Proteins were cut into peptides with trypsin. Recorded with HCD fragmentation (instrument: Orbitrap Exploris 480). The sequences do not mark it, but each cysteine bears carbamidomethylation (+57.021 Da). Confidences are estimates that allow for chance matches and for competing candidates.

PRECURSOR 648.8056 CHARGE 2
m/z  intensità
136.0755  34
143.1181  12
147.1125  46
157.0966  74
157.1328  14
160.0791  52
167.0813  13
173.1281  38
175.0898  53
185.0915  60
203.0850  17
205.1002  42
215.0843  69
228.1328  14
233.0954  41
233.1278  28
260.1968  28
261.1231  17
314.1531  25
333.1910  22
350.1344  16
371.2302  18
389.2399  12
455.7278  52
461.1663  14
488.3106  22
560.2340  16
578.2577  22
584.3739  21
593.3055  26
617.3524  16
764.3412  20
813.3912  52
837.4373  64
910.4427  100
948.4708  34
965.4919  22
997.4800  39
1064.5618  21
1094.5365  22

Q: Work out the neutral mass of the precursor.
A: The value is 1295.597 Da, the product of (m/z − 1.00728) and 2.

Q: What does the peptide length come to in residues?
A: Residues: 11.

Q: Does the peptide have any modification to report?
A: No.

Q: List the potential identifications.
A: MAPSPYGPYWK, probability 99%

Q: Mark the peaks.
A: 136.0755 is immonium Y, 147.1125 is y1, 175.0898 is a2, 203.0850 is b2, 333.1910 is y2, 455.7278 is y7^2, 578.2577 is int. PYGPY, 593.3055 is y4, 764.3412 is int. PYGPYW, 813.3912 is y6, 910.4427 is y7, 997.4800 is y8, 1094.5365 is y9
Probably mixed in: MTVQGYEVELK [z=2] - 233.0954 is b2, 260.1968 is y2, 389.2399 is y3, 488.3106 is y4, 617.3524 is y5, 837.4373 is y7, 965.4919 is y8, 1064.5618 is y9